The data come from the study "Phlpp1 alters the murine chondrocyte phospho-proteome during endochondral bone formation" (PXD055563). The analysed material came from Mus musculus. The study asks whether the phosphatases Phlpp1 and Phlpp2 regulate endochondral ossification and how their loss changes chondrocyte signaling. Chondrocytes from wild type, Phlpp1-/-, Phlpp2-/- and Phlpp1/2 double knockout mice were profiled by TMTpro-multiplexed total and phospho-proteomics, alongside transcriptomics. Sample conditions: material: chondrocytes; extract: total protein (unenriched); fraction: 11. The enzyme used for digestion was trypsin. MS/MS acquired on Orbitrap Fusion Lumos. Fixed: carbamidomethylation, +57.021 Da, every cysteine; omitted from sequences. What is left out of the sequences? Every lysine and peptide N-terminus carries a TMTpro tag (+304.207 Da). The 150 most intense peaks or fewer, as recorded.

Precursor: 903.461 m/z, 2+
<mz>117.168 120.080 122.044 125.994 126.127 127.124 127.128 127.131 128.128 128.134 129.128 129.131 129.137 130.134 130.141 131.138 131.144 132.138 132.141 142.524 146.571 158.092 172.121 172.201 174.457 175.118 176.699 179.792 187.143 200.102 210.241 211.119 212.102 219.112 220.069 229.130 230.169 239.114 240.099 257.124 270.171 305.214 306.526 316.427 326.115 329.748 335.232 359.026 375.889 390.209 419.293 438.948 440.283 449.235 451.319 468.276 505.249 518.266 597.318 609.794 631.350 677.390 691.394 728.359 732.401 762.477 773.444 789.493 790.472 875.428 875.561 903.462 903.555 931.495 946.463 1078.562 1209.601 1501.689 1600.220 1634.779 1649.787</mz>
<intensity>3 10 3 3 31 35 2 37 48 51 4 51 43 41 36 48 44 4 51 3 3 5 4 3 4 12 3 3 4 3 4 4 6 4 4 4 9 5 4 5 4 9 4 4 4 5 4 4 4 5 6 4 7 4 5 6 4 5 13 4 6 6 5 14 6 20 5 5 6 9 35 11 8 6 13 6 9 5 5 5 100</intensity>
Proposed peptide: YEMFAQTLQQSR
Probability: 99%
Other candidates: nothing close
Modifications: only the fixed ones
Chemical formula: C73[13C]7H125N19[15N]2O24S
Calculated monoisotopic mass: 1804.9103 Da
Cleavages seen: 10 of 11
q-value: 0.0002
Protein match: Transitional endoplasmic reticulum ATPase (Vcp, Q01853)
Species: Mus musculus
Precursor neutral mass: 1804.907 Da
Stretches of unproven order: Q10-S11
Assigned peaks: immonium F = 120.080 | reporter ion = 126.127 | reporter ion = 127.124 | reporter ion = 127.128 | reporter ion = 127.131 | reporter ion = 128.128 | reporter ion = 128.134 | reporter ion = 129.128 | reporter ion = 129.131 | reporter ion = 129.137 | reporter ion = 130.134 | reporter ion = 130.141 | reporter ion = 131.138 | reporter ion = 131.144 | reporter ion = 132.138 | reporter ion = 132.141 | y1-NH3 = 158.092 | y1 = 175.118 | whole tag = 305.214 | y3 = 390.209 | a1 = 440.283 | b1 = 468.276 | y4 = 518.266 | b2 = 597.318 | y5 = 631.350 | b3 = 728.359 | y6 = 732.401 | b4 = 875.428 | precursor^2 = 903.462 | y8 = 931.495 | b5 = 946.463 | y9 = 1078.562 | y10 = 1209.601